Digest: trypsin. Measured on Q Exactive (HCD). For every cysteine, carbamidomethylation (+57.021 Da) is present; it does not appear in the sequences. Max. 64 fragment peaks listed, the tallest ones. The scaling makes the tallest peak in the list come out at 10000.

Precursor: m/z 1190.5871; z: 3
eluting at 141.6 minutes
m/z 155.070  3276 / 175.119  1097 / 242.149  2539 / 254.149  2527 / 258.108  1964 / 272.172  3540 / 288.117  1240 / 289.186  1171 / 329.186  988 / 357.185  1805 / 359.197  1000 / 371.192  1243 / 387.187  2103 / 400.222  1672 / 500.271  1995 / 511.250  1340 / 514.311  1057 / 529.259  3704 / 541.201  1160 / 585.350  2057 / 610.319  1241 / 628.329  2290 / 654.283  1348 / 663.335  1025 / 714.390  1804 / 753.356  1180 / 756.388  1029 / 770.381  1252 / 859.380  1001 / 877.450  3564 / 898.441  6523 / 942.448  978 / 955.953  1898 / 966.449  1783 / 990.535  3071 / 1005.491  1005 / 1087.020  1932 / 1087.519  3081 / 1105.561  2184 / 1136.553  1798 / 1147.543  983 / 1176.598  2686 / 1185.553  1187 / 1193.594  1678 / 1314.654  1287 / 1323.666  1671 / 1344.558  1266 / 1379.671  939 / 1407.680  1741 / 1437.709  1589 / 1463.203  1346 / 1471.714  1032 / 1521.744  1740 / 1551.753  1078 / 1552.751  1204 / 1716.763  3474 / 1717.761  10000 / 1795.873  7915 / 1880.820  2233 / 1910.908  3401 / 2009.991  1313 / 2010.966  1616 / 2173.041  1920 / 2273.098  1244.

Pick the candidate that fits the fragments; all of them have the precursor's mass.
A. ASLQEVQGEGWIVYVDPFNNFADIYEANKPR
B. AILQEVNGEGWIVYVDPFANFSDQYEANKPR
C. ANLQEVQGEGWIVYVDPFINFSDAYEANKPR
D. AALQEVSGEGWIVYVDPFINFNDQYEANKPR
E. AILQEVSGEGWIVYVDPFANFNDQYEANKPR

A: ASLQEVQGEGWIVYVDPFNNFADIYEANKPR. Totals of matched b and y ions: 29 for A, 6 for B, 8 for C, 10 for D and 6 for E.

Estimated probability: 0.99
Peak annotations: y1 at 175.119 | y2 at 272.172 | y4 at 514.311 | y5 at 585.350 | y6 at 714.390 | y7 at 877.450 | y8 at 990.535 | y9 at 1105.561 | y10 at 1176.598 | y11 at 1323.666 | y12 at 1437.709 | y13 at 1551.753 | y15 at 1795.873 | y15^2+ at 898.441 | y16 at 1910.908 | y16^2+ at 955.953 | y17^2+ at 1005.491 | y18 at 2173.041 | y18^2+ at 1087.020 | y19^2+ at 1136.553 | y22^2+ at 1314.654 | y24^2+ at 1407.680 | y25^2+ at 1471.714 | b4 at 400.222 | b5 at 529.259 | b6 at 628.329 | b7 at 756.388 | b9 at 942.448 | b11 at 1185.553 | y25-NH3^2+ at 1463.203 | b3-H2O at 254.149 | b5-H2O at 511.250 | b6-H2O at 610.319 | LQ internal at 242.149 | QE internal at 258.108 | LQE internal at 371.192 | y18^2+ isotope at 1087.519 | y13 isotope at 1552.751